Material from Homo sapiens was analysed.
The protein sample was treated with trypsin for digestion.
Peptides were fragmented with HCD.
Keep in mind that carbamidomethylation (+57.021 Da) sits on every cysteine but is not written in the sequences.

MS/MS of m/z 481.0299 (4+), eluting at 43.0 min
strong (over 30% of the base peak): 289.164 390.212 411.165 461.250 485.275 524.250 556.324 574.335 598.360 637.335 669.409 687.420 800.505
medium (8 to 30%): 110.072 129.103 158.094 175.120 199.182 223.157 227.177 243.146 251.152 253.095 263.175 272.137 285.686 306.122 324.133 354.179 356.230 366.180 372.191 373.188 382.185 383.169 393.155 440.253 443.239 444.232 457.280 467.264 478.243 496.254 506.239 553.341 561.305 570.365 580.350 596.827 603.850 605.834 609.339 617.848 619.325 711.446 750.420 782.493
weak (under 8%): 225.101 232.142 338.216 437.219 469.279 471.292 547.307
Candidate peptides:
1) GGKEILLSADHIIIATGGR (confidence 99%)
Mods: none
Precursor mass error: +5.8 ppm
Protein match: Thioredoxin reductase 2, mitochondrial (TXNRD2, Q9NNW7)
Location: 173-191
Protein's organism: Homo sapiens
Precursor neutral mass: 1920.090 Da
Residues whose order the peaks leave open: G1-K3, S8-H11
Peaks accounted for: 175.120 (y1), 232.142 (y2), 289.164 (y3), 390.212 (y4), 461.250 (y5), 574.335 (y6), 687.420 (y7), 800.505 (y8), 605.834 (y12++), 243.146 (b3), 372.191 (b4), 485.275 (b5), 598.360 (b6), 711.446 (b7), 356.230 (b7++), 561.305 (b11++), 617.848 (b12++), 158.094 (y1-NH3), 272.137 (y3-NH3), 373.188 (y4-NH3), 443.239 (y5-H2O), 556.324 (y6-H2O), 669.409 (y7-H2O), 782.493 (y8-H2O), 596.827 (y12-H2O++), 354.179 (b4-H2O), 467.264 (b5-H2O), 580.350 (b6-H2O), 609.339 (b12-NH3++), 457.280 (a5), 570.365 (a6), 199.182 (IL-CO internal), 223.157 (HI-CO internal), 225.101 (DH-CO internal), 227.177 (IL internal), 251.152 (HI internal), 253.095 (DH internal), 324.133 (ADH internal), 366.180 (DHI internal), 411.165 (SADH internal), 437.219 (ADHI internal), 110.072 (immonium H)